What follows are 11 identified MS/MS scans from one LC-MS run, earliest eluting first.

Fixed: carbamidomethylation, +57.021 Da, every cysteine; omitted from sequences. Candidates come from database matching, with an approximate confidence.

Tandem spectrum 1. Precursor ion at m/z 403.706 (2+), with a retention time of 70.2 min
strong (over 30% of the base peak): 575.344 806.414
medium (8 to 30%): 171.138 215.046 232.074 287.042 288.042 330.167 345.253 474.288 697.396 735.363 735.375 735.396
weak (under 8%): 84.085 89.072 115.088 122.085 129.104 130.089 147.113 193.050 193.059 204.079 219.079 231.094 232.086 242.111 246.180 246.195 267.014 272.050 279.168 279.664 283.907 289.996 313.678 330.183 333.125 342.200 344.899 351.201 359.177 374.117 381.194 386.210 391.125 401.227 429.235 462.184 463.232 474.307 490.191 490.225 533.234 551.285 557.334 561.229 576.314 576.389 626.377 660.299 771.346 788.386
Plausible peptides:
1. ACTEVVK, probability 99%
Modifications: only the fixed ones; Elemental formula: C33H59N9O12S; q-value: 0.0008
Peak annotations: {"y5": 575.344, "b2": 232.074, "y6": 735.375, "TEV internal": 330.167, "y4": 474.288, "y3": 345.253, "y2": 246.180, "a2": 204.079, "y1": 147.113, "TEVV internal": 429.235, "y6-H2O(2+)": 359.177, "y1-H2O": 129.104, "b5": 561.229, "y5-H2O(2+)": 279.168, "CTE internal": 391.125, "y5-H2O": 557.334, "b3": 333.125, "y1-NH3": 130.089, "b6": 660.299, "y5-NH3(2+)": 279.664, "a5": 533.234}

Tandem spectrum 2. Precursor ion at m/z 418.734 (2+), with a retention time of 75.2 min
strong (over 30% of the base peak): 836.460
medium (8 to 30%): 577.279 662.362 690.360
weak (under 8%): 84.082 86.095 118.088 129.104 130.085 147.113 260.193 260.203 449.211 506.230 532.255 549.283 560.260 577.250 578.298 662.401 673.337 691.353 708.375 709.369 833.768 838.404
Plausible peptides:
1. RYEGALK, probability 95%
Modifications: none; Elemental formula: C37H61N11O11; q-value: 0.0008; Protein match: Protein VdlD (vdlD, P0A0Q7)
Peak annotations: {"prec": 836.460, "b5": 577.279, "y6-H2O": 662.362, "b6": 690.360, "b4": 506.230, "y1-NH3": 130.085, "b3": 449.211, "y1": 147.113, "b6-NH3": 673.337, "immonium L/I": 86.095, "y2": 260.193}

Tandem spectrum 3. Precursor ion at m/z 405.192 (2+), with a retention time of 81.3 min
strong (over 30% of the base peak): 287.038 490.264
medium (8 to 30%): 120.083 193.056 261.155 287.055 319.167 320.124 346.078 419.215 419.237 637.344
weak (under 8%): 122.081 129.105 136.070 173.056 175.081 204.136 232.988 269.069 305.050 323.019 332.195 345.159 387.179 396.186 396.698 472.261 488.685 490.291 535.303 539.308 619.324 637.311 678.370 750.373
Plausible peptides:
1. GDFASAGGK, probability 99%
Modifications: none; Elemental formula: C34H52N10O13; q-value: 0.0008; Protein match: Alanine--tRNA ligase (alaS, P56452)
Peak annotations: {"y6": 490.264, "y7(2+)": 319.167, "immonium F": 120.083, "b3": 320.124, "y3": 261.155, "y4": 332.195, "b2": 173.056, "prec-H2O(2+)": 396.186, "y2": 204.136, "y7-H2O": 619.324}

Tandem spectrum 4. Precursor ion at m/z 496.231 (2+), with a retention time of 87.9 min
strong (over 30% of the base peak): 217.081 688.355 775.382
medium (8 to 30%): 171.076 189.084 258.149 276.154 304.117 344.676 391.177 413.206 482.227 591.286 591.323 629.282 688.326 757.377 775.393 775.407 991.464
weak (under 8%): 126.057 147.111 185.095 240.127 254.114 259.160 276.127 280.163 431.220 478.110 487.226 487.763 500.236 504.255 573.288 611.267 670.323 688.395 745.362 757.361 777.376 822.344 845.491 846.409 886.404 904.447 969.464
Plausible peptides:
1. SESPSIDEK, probability 98%
Modifications: none; Elemental formula: C40H66N10O19; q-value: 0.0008; Protein match: Ribonucleoside-diphosphate reductase subunit alpha (nrdA, P55982)
Peak annotations: {"y7": 775.382, "b2": 217.081, "y6": 688.355, "a2": 189.084, "y3": 391.177, "y7-H2O": 757.377, "y2": 276.154, "b3": 304.117, "y2-H2O": 258.149, "y6(2+)": 344.676, "prec-H2O(2+)": 487.226, "y1": 147.111, "y5-H2O": 573.288, "y8-H2O": 886.404}

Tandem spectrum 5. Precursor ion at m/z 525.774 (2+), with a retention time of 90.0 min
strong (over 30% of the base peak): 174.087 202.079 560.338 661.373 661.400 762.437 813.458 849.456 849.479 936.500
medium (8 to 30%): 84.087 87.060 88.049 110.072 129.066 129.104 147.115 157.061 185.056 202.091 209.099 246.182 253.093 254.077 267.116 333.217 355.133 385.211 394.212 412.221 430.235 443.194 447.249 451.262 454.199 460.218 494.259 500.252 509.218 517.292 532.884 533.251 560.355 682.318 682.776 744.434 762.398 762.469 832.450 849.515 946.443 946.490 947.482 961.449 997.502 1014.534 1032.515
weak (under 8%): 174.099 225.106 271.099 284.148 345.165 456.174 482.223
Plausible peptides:
1. NSSTTLNSVK, probability 99%
Modifications: none; Elemental formula: C42H75N13O18; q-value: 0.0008
Peak annotations: {"y7": 762.437, "y8": 849.479, "y6": 661.400, "b2": 202.079, "a2": 174.087, "y5": 560.338, "y9": 936.500, "y4": 447.249, "y4-NH3": 430.235, "y3": 333.217, "b2-NH3": 185.056, "y1": 147.115, "y7-H2O": 744.434, "y8-NH3": 832.450, "y2": 246.182, "b3-H2O": 271.099}

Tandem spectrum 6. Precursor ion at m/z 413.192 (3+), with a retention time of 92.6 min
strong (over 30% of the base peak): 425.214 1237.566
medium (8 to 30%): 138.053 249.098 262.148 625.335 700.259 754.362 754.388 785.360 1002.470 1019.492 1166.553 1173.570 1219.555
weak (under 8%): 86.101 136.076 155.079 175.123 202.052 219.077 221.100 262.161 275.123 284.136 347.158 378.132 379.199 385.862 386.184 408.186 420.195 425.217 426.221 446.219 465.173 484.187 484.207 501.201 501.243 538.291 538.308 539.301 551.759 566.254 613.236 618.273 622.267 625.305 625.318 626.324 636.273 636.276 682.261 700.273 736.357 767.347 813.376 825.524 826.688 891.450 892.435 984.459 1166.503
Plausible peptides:
1. AM(ox)QHESLYSR, probability 99%
Modifications: oxidation on M2; Elemental formula: C51H80N16O18S; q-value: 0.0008; Protein match: Urease accessory protein UreF (ureF, Q09065)
Peak annotations: {"y3": 425.214, "y8-NH3": 1002.470, "y5": 625.335, "y8": 1019.492, "y2": 262.148, "y6": 754.362, "y8-H2O(2+)": 501.243, "b5": 613.236, "y9": 1166.503, "y4": 538.291, "b2": 219.077, "b6-H2O": 682.261, "y7(2+)": 446.219, "immonium Y": 136.076, "b6-CH4SO": 636.273, "b4-CH4SO": 420.195, "y3+i": 426.221, "y3-NH3": 408.186, "y6-H2O": 736.357, "b4": 484.187, "b2-CH4SO": 155.079, "b6": 700.273}

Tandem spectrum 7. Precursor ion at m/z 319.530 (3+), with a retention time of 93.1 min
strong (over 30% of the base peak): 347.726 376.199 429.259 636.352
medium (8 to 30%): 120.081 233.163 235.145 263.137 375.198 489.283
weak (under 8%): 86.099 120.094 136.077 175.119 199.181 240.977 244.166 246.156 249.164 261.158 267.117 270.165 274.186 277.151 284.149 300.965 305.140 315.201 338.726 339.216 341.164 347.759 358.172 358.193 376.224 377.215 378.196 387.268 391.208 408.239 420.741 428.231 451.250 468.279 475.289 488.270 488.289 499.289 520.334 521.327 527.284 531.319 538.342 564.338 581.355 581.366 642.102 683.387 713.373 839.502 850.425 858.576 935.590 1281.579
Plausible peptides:
1. VYLIHRR, probability 99%
Modifications: none; Elemental formula: C44H73N15O9; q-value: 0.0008; Protein match: Thioredoxin reductase (trxB, P56431)
Peak annotations: {"y6(2+)": 429.259, "y5(2+)": 347.726, "a2": 235.145, "b2": 263.137, "y4": 581.366, "y1": 175.119, "immonium Y": 136.077, "y3-NH3": 451.250, "b3": 376.224, "y3": 468.279, "immonium L/I": 86.099, "y4-NH3": 564.338, "y6-NH3(2+)": 420.741, "y5-NH3(2+)": 339.216, "LIHR internal": 520.334}

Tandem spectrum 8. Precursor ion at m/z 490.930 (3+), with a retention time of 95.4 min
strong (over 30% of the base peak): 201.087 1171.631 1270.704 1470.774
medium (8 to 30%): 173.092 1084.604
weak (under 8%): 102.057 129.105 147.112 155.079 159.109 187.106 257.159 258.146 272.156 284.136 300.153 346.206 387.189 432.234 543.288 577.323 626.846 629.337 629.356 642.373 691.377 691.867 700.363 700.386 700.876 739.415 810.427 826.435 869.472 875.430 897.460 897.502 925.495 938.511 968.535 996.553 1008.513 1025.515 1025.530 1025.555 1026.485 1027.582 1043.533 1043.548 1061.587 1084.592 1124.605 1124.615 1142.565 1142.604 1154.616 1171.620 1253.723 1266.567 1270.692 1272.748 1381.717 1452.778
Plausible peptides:
1. AEVSGGGRKPWAQK, probability 99%
Modifications: none; Elemental formula: C64H103N21O19; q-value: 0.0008; Protein match: Large ribosomal subunit protein uL4 (rplD, P56032)
Peak annotations: {"y12": 1270.704, "y11": 1171.631, "prec": 1470.774, "b2": 201.087, "a2": 173.092, "y10": 1084.604, "b3": 300.153, "y11-NH3": 1154.616, "y12-H2O(2+)": 626.846, "y13(2+)": 700.386, "y2-NH3": 258.146, "y5": 629.337, "y13-H2O": 1381.717, "y3": 346.206, "y2-H2O": 257.159, "y13-NH3(2+)": 691.867, "y13-H2O(2+)": 691.377, "VS internal": 187.106, "y1": 147.112, "y9": 1027.582, "b4": 387.189, "y11-H2O(2+)": 577.323, "a3": 272.156}

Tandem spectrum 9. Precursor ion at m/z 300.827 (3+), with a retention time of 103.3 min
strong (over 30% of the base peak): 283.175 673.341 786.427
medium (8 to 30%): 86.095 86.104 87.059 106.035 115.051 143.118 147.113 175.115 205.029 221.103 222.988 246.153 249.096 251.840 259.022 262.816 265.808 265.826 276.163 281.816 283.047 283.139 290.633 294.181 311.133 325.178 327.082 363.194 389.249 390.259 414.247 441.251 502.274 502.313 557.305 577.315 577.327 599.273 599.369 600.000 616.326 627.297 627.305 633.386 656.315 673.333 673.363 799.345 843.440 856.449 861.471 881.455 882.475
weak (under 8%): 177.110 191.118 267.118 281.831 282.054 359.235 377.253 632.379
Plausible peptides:
1. GGLGNAHFK, probability 99%
Modifications: none; Elemental formula: C40H61N13O11; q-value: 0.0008; Protein match: GTPase Obg (obg, O25074)
Peak annotations: {"y6": 673.341, "y7": 786.427, "y5": 616.326, "y2": 294.181, "immonium L/I": 86.095, "y4": 502.274, "y6-NH3": 656.315, "y8": 843.440, "b2": 115.051, "y1": 147.113}

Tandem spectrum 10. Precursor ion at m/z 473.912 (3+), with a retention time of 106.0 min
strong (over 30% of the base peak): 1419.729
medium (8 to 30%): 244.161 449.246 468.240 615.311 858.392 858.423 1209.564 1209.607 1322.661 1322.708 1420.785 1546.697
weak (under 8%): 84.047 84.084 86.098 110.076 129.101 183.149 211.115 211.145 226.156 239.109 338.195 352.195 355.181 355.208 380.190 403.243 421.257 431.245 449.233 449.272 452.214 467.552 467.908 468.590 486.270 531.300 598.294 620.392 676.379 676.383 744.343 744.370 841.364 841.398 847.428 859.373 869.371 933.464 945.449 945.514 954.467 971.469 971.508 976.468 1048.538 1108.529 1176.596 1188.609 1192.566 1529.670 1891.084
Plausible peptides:
1. PLTHLNEENQPK, probability 99%
Modifications: none; Elemental formula: C61H98N18O21; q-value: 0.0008; Protein match: Cyclic pyranopterin monophosphate synthase (moaC, Q48260)
Peak annotations: {"y2": 244.161, "b4": 449.246, "y7": 858.392, "y10": 1209.564, "prec-NH3(3+)": 468.240, "y5": 615.311, "y11": 1322.661, "y6": 744.343, "a2": 183.149, "immonium L/I": 86.098, "y8": 971.469, "y9": 1108.529, "LTH internal": 352.195, "y4": 486.270, "b2": 211.145, "b4-H2O": 431.245, "y1-H2O": 129.101, "y10-NH3": 1192.566, "b6": 676.379, "y5-NH3": 598.294, "prec-H2O(3+)": 467.908, "y8-NH3": 954.467, "y7-NH3": 841.364}

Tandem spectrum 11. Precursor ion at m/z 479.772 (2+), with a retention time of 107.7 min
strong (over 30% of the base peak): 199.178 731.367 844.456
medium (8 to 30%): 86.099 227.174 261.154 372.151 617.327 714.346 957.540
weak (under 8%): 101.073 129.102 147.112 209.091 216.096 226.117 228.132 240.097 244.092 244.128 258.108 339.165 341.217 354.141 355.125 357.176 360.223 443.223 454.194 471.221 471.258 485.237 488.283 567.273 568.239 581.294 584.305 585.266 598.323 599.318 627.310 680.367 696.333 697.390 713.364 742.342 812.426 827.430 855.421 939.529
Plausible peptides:
1. LLNEQVNK with an M+1 precursor, probability 90%
2. KVNENLNK, probability 5%
More than one sequence is compatible with the scan.
Modifications: none; Elemental formula: C41H72N12O14
Peak annotations, taking the likeliest candidate: {"y6": 731.367, "a2": 199.178, "y7": 844.456, "prec": 957.540, "immonium L/I": 86.099, "b2": 227.174, "y5": 617.327, "NEQ internal": 372.151, "y2": 261.154, "y6-NH3": 714.346, "y4": 488.283, "y3": 360.223, "NEQV internal": 471.221, "y4-NH3": 471.258, "y7-NH3": 827.430, "NE internal": 244.092, "y5-H2O": 599.318, "b3": 341.217, "y1-H2O": 129.102, "y2-NH3": 244.128, "LN internal": 228.132, "y6-H2O(2+)": 357.176, "LNEQ internal": 485.237, "b5-NH3": 581.294, "y1": 147.112, "y6-H2O": 713.364, "b6": 697.390, "EQ-H2O internal": 240.097, "b6-NH3": 680.367, "EQ internal": 258.108, "b5": 598.323, "NE-CO internal": 216.096, "NEQ-H2O internal": 354.141}

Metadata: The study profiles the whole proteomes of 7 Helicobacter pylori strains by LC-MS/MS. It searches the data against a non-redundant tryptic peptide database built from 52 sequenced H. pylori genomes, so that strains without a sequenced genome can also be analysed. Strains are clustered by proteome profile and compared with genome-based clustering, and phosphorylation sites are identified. Sample details: organism: Helicobacter pylori. Protease used: trypsin.